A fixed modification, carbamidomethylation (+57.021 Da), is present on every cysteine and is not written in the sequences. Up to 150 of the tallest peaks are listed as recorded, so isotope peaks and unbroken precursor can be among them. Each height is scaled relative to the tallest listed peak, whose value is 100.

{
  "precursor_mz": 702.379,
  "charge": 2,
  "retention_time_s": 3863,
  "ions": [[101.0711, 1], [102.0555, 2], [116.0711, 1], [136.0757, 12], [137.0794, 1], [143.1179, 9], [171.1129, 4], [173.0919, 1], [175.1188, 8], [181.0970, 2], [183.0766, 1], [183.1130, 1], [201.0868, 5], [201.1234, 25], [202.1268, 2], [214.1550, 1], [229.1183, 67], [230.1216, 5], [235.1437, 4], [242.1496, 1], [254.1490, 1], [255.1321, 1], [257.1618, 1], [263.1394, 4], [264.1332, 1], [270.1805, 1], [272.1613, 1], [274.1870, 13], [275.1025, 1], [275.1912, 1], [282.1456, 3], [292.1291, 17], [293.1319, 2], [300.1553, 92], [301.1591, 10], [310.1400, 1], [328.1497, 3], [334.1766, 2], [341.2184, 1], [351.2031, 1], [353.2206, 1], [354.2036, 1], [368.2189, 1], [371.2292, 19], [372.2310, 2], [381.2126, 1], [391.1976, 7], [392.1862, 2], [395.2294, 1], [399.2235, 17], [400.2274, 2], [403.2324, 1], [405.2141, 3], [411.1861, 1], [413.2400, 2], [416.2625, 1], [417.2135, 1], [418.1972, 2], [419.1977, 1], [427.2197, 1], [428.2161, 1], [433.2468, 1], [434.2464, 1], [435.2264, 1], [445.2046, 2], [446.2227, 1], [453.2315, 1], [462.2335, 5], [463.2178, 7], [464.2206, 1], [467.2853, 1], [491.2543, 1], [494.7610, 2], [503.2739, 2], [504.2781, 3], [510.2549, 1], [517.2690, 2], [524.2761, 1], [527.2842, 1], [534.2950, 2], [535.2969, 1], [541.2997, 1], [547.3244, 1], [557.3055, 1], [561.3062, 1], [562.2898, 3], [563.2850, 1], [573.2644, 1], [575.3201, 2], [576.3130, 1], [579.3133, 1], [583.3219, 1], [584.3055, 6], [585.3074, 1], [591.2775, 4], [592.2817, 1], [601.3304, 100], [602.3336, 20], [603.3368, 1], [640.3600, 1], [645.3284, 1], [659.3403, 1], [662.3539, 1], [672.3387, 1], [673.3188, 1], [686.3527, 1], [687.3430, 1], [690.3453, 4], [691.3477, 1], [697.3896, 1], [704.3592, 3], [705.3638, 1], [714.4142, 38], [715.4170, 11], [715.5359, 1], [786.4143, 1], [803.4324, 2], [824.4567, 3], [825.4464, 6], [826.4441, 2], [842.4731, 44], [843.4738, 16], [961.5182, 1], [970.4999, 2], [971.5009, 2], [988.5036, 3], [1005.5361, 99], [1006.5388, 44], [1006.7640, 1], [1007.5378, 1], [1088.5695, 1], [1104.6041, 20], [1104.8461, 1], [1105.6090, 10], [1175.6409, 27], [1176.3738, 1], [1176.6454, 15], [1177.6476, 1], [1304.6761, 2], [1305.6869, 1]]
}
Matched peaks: 175.1188 (y(1) +R) | 274.1870 (y(2) +V) | 403.2324 (y(3) +E) | 504.2781 (y(4) +T) | 601.3304 (y(5) +P) | 714.4142 (y(6) +I) | 842.4731 (y(7) +Q) | 1005.5361 (y(8) +Y) | 503.2739 (y(8)^2+) | 1104.6041 (y(9) +V) | 1175.6409 (y(10) +A) | 1304.6761 (y(11) +E) | 229.1183 (b(2) +VE) | 300.1553 (b(3) +A) | 399.2235 (b(4) +V) | 562.2898 (b(5) +Y) | 690.3453 (b(6) +Q) | 803.4324 (b(7) +I) | 257.1618 (y(2)-NH3) | 583.3219 (y(5)-H2O) | 584.3055 (y(5)-NH3) | 697.3896 (y(6)-NH3) | 824.4567 (y(7)-H2O) | 825.4464 (y(7)-NH3) | 988.5036 (y(8)-NH3) | 494.7610 (y(8)-NH3^2+) | 579.3133 (y(10)-H2O^2+) | 282.1456 (b(3)-H2O) | 381.2126 (b(4)-H2O) | 672.3387 (b(6)-H2O) | 673.3188 (b(6)-NH3) | 201.1234 (a(2)) | 272.1613 (a(3)) | 371.2292 (a(4)) | 534.2950 (a(5)) | 662.3539 (a(6)) | 143.1179 (int AV-CO) | 171.1129 (int AV) | 173.0919 (int EA-CO) | 183.0766 (int EA-H2O) | 201.0868 (int EA) | 214.1550 (int QI-CO) | 235.1437 (int VY-CO) | 242.1496 (int QI) | 263.1394 (int VY) | 264.1332 (int YQ-CO) | 292.1291 (int YQ) | 310.1400 (int PTE-H2O) | 328.1497 (int PTE) | 334.1766 (int AVY) | 391.1976 (int VYQ) | 405.2141 (int YQI) | 427.2197 (int PTEV) | 462.2335 (int AVYQ) | 463.2178 (int EAVY) | 101.0711 (immonium Q) | 102.0555 (immonium E) | 136.0757 (immonium Y) | 137.0794 (immonium Y isotope) | 202.1268 (a(2) isotope) | 230.1216 (b(2) isotope) | 275.1912 (y(2) isotope) | 293.1319 (int YQ isotope) | 301.1591 (b(3) isotope) | 372.2310 (a(4) isotope) | 400.2274 (b(4) isotope) | 464.2206 (int EAVY isotope) | 535.2969 (a(5) isotope) | 585.3074 (y(5)-NH3 isotope) | 602.3336 (y(5) isotope) | 603.3368 (y(5) 2nd isotope) | 691.3477 (b(6) isotope) | 715.4170 (y(6) isotope) | 826.4441 (y(7)-NH3 isotope) | 843.4738 (y(7) isotope) | 1006.5388 (y(8) isotope) | 1007.5378 (y(8) 2nd isotope) | 1105.6090 (y(9) isotope) | 1176.6454 (y(10) isotope) | 1177.6476 (y(10) 2nd isotope) | 1305.6869 (y(11) isotope)
Peptide: VEAVYQIPTEVR
Match confidence: confident, 99%
Mods: none; Formula: C63H102N16O20; Intensity explained: 94%; Bonds covered: 11 of 11; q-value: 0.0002; Precursor neutral mass: 1402.743 Da; Order not shown by the fragments: none

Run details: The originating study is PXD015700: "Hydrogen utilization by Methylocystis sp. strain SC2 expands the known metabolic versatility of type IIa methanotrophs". Organism of origin: Methylocystis hydrogenophila. The study tests whether the type IIa methanotroph Methylocystis sp. strain SC2 can use hydrogen together with methane to raise biomass and protein yield. Cultures were grown at different CH4/O2 ratios with or without added H2, and their proteomes were compared by label-free proteomics. Sample conditions: strain: SC2; material: cells. Cleavage enzyme: trypsin. MS used: Q Exactive.